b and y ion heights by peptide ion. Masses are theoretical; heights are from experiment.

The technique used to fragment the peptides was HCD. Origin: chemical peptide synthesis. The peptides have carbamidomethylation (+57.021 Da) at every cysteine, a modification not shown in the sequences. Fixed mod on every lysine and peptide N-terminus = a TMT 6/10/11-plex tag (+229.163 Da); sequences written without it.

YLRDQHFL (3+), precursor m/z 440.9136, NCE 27
132.102 2 y1+
279.170 10 y2+
389.226 9 b4++
393.234 1 b1+
453.256 12 b5++
521.785 100 b6++
595.319 10 b7++
905.504 1 b5+

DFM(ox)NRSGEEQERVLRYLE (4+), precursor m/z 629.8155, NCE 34
148.060 50 y1+
261.145 25 y2+
345.197 100 b1+
455.226 25 b5++
474.785 50 y7++
492.266 62 b2+
580.309 12 y4+
591.774 38 b8++
603.336 88 y9++
626.654 25 y15+++
639.301 12 b3+
656.295 38 b9++
667.857 50 y10++
693.393 25 y5+
720.325 12 b10++
724.688 25 y17+++
732.378 12 y11++
760.889 62 y12++
792.461 25 y6+
804.405 88 y13++

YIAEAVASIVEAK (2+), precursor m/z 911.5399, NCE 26
376.276 42 y1+
393.234 54 b1+
447.313 62 y2+
506.318 61 b2+
576.355 47 y3+
577.355 40 b3+
675.424 61 y4+
706.397 56 b4+
777.434 63 b5+
788.508 27 y5+
875.540 69 y6+
876.503 100 b6+
946.577 98 y7+
947.540 77 b7+
1034.572 30 b8+
1045.646 38 y8+
1116.683 39 y9+
1147.656 9 b9+
1245.725 26 y10+
1246.724 34 b10+
1316.762 47 y11+
1375.767 28 b11+
1429.846 26 y12+
1446.804 13 b12+

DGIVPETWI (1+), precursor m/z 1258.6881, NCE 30
345.197 10 b1+
402.219 3 b2+
419.229 1 y3+
515.303 33 b3+
614.371 100 b4+
645.324 12 y5+
711.424 2 b5+
744.393 4 y6+
840.466 13 b6+
914.498 2 y8+
941.514 12 b7+
1127.593 9 b8+

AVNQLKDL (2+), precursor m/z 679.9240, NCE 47
301.207 100 b1+
400.276 35 b2+
514.319 36 b3+
556.863 1 b6++
604.387 18 y3+
614.377 25 b7++
642.377 34 b4+
717.471 7 y4+
755.461 8 b5+
845.529 2 y5+
959.572 4 y6+
1058.641 2 y7+

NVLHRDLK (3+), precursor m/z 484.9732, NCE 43
344.213 63 b1+
376.276 58 y1+
425.266 17 b5++
443.282 100 b2+
449.277 19 y5++
482.780 42 b6++
489.360 44 y2+
555.353 16 y7++
556.366 75 b3+
604.387 51 y3+
693.424 14 b4+

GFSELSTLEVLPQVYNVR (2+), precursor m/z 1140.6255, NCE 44
175.119 37 y1+
274.187 11 y2+
287.192 48 b1+
388.230 7 y3+
434.260 36 b2+
521.292 39 b3+
551.294 14 y4+
650.335 100 b4+
763.419 42 b5+
778.421 2 y6+
850.451 33 b6+
875.473 34 y7+
951.498 34 b7+
988.557 13 y8+
1064.583 17 b8+
1087.626 16 y9+
1193.625 40 b9+
1216.668 9 y10+
1292.694 7 b10+
1329.753 7 y11+
1405.778 3 b11+
1430.800 5 y12+
1517.832 9 y13+
1630.889 3 b13+

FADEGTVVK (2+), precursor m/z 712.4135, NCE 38
376.276 91 y1+
377.239 49 b1+
448.276 26 b2+
475.344 50 y2+
563.303 100 b3+
574.413 22 y3+
675.460 9 y4+
692.345 28 b4+
732.482 34 y5+
749.367 17 b5+
850.414 38 b6+
861.524 44 y6+
949.483 34 b7+
976.551 15 y7+
1047.588 24 y8+
1048.551 29 b8+

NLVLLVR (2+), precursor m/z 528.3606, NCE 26
175.119 100 y1+
274.187 2 y2+
344.213 16 b1+
457.297 18 b2+
500.355 9 y4+
556.366 27 b3+
599.424 11 y5+
669.450 42 b4+
712.508 12 y6+
782.534 58 b5+
881.602 50 b6+

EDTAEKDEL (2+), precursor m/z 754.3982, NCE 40
359.213 41 b1+
474.240 100 b2+
566.816 8 b6++
575.287 32 b3+
624.330 45 b7++
646.325 29 b4+
688.851 9 b8++
733.429 24 y4+
775.367 38 b5+
862.472 10 y5+
933.509 10 y6+
1034.557 17 y7+
1149.584 8 y8+

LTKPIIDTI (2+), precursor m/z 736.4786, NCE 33
233.150 2 y2+
343.254 7 b1+
444.302 3 b2+
506.352 20 b5++
562.894 25 b6++
620.407 100 b7++
670.931 20 b8++
801.560 4 b3+
1011.697 1 b5+
1028.655 1 y7+
1129.703 4 y8+

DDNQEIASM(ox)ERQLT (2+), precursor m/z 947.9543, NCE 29
345.197 36 b1+
460.224 100 b2+
517.309 27 y4+
574.267 18 b3+
702.326 18 b4+
767.854 18 b11++
831.368 45 b5+
831.883 18 b12++
880.419 18 y7+
888.425 36 b13++
944.452 45 b6+
951.456 9 y8+
1015.489 27 b7+
1435.685 9 y12+